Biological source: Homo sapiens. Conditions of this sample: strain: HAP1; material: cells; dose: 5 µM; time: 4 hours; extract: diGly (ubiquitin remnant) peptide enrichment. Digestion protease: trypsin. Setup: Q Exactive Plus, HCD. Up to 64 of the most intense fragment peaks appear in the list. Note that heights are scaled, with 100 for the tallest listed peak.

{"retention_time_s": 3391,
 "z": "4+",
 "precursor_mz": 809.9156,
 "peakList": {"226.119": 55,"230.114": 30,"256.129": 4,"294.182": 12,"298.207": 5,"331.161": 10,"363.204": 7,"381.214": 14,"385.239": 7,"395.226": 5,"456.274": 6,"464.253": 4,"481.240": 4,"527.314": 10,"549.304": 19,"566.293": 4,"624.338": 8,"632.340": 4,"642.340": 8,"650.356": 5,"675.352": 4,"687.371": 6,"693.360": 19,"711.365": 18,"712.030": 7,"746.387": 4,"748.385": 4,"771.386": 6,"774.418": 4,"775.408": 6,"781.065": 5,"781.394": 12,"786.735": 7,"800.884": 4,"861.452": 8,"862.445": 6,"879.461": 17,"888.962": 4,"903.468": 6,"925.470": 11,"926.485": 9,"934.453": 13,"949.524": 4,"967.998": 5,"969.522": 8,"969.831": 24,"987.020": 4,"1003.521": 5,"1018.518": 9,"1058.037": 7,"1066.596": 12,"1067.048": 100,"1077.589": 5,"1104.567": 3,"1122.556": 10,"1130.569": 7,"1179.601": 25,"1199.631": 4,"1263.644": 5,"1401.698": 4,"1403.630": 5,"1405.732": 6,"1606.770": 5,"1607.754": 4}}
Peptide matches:
  TQTPPVSPAPQPTEER(+6.02)LPSSPVYEDAASFK(+4.03)	very high
Formula: C137[13C]6H216[2H]4N36O49 | Mass error: +1.6 ppm | Explained intensity: 69% | Observed mass: 3235.633 Da
Marked peaks:
PQ internal: 226.119
b2: 230.114
SPA internal: 256.129
PPV internal: 294.182
y2: 298.207
b3: 331.161
PPVS internal: 381.214
y3: 385.239
y4: 456.274
y5: 527.314
PPVSPA internal: 549.304
b6: 624.338
y6: 642.340
b7-H2O: 693.360
b7: 711.365
y7: 771.386
y21+++: 786.735
b9-H2O: 861.452
b9: 879.461
y16++: 903.468
y8: 934.453
y17++: 967.998
y18++: 1018.518
y19-H2O++: 1058.037
y19++: 1067.048
b11: 1104.567
y20-NH3++: 1122.556
y10: 1130.569
y21++: 1179.601
y23++: 1263.644
y13: 1401.698